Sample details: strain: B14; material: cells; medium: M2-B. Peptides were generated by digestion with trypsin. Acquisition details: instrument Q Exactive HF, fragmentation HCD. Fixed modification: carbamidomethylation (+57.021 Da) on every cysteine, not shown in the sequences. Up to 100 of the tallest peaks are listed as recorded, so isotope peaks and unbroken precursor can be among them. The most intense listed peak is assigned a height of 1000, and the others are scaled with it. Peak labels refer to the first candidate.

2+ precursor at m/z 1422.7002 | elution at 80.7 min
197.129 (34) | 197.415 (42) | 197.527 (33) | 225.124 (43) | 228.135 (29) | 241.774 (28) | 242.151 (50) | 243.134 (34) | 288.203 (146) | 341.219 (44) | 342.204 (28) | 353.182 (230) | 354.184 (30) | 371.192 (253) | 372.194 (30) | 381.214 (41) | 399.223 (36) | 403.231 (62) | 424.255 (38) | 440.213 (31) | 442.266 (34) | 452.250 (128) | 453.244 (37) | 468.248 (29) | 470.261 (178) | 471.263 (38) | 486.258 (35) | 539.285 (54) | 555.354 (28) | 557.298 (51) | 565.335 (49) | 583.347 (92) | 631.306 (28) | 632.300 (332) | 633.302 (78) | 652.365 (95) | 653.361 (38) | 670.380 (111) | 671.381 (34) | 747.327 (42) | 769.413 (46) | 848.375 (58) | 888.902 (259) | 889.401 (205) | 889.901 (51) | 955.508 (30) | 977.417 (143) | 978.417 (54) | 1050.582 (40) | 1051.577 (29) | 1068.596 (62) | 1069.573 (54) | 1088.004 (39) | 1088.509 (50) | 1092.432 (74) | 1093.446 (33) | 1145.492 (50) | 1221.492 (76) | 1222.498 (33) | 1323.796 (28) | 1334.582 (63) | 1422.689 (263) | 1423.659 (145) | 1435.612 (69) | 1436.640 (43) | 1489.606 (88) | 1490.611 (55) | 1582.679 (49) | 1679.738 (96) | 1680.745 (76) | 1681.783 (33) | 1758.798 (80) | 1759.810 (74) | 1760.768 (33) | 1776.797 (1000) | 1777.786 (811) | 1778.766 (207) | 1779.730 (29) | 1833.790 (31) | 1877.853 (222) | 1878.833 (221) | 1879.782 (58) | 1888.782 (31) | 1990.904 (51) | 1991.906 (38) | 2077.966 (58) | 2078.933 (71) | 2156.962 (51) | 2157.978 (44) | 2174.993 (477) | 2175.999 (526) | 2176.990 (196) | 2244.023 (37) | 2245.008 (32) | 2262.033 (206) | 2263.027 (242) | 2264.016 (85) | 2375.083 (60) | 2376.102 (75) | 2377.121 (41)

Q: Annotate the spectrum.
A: 288.203 is y2; 403.231 is y3; 632.300 is y6; 747.327 is y7; 848.375 is y8; 977.417 is y9; 1092.432 is y10; 1221.492 is y11; 1334.582 is y12; 1435.612 is y13; 1582.679 is y14; 1679.738 is y15; 1776.797 is y16; 888.902 is y16^2; 1877.853 is y17; 1990.904 is y18; 2077.966 is y19; 2174.993 is y20; 1088.004 is y20^2; 2262.033 is y21; 2375.083 is y22; 243.134 is b2; 371.192 is b3; 470.261 is b4; 583.347 is b5; 670.380 is b6; 1068.596 is b10; 1758.798 is y16-H2O; 2156.962 is y20-H2O; 2244.023 is y21-H2O; 225.124 is b2-H2O; 353.182 is b3-H2O; 452.250 is b4-H2O; 565.335 is b5-H2O; 652.365 is b6-H2O; 1050.582 is b10-H2O; 442.266 is a4; 555.354 is a5; 1422.689 is precursor^2; 228.135 is QV internal; 242.151 is LQ internal; 341.219 is LQV internal; 399.223 is PSLT internal; 354.184 is b3-H2O+i; 372.194 is b3+i; 471.263 is b4+i; 633.302 is y6+i; 671.381 is b6+i; 889.401 is y16^2+i; 889.901 is y16^2+2i; 978.417 is y9+i; 1051.577 is b10-H2O+i; 1088.509 is y20^2+i; 1222.498 is y11+i; 1680.745 is y15+i; 1759.810 is y16-H2O+i; 1777.786 is y16+i; 1991.906 is y18+i; 2157.978 is y20-H2O+i; 2175.999 is y20+i; 2176.990 is y20+2i; 2245.008 is y21-H2O+i; 2263.027 is y21+i; 2264.016 is y21+2i; 2376.102 is y22+i; 2377.121 is y22+2i

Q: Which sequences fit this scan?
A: ELQVLSPSLTPPFTIEDETDGGDDLR
Reliability: high, 90%
Alternative assignments: n/a